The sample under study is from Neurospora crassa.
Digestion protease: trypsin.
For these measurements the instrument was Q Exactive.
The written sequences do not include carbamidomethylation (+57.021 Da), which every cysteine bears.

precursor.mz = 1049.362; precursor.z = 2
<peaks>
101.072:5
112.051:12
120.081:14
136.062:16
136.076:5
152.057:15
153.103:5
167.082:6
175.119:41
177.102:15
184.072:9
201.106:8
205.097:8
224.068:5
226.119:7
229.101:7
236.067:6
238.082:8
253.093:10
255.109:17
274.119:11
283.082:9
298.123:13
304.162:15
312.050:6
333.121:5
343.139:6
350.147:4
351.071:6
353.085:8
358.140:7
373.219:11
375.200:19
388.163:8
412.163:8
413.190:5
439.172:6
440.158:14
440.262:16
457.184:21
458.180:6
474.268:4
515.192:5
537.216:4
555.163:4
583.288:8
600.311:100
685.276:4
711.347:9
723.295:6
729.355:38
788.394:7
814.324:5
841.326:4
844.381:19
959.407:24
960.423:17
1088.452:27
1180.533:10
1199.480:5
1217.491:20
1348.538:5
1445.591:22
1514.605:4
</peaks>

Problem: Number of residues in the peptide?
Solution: Its length is 17 residues.

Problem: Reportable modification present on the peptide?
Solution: Yes, the peptide carries phosphorylation on S3 and phosphorylation on S5.

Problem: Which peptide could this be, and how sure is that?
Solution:
1. GFS(ph)NS(ph)PMEEDDEPQAER: 0.99

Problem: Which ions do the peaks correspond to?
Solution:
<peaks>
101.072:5 [imm(Q)]
112.051:12 [unassigned]
120.081:14 [imm(F)]
136.062:16 [unassigned]
136.076:5 [unassigned]
152.057:15 [unassigned]
153.103:5 [unassigned]
167.082:6 [unassigned]
175.119:41 [y1]
177.102:15 [a2]
184.072:9 [unassigned]
201.106:8 [int. PM-CO]
205.097:8 [b2]
224.068:5 [unassigned]
226.119:7 [int. PQ]
229.101:7 [int. PM]
236.067:6 [unassigned]
238.082:8 [unassigned]
253.093:10 [unassigned]
255.109:17 [unassigned]
274.119:11 [b3-H3PO4]
283.082:9 [unassigned]
298.123:13 [unassigned]
304.162:15 [y2]
312.050:6 [unassigned]
333.121:5 [unassigned]
343.139:6 [unassigned]
350.147:4 [unassigned]
351.071:6 [unassigned]
353.085:8 [unassigned]
358.140:7 [unassigned]
373.219:11 [unassigned]
375.200:19 [y3]
388.163:8 [b4-H3PO4]
412.163:8 [unassigned]
413.190:5 [unassigned]
439.172:6 [unassigned]
440.158:14 [unassigned]
440.262:16 [unassigned]
457.184:21 [unassigned]
458.180:6 [unassigned]
474.268:4 [unassigned]
515.192:5 [unassigned]
537.216:4 [unassigned]
555.163:4 [b5-H3PO4]
583.288:8 [y5-NH3]
600.311:100 [y5]
685.276:4 [unassigned]
711.347:9 [y6-H2O]
723.295:6 [y12^2]
729.355:38 [y6]
788.394:7 [unassigned]
814.324:5 [unassigned]
841.326:4 [unassigned]
844.381:19 [y7]
959.407:24 [y8]
960.423:17 [unassigned]
1088.452:27 [y9]
1180.533:10 [unassigned]
1199.480:5 [y10-H2O]
1217.491:20 [y10]
1348.538:5 [y11]
1445.591:22 [y12]
1514.605:4 [y13-H3PO4]
</peaks>

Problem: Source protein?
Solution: DnaJ family protein (NCU07414, Q7S1F9), residues 392 to 408.

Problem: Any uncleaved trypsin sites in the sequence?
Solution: Zero missed sites.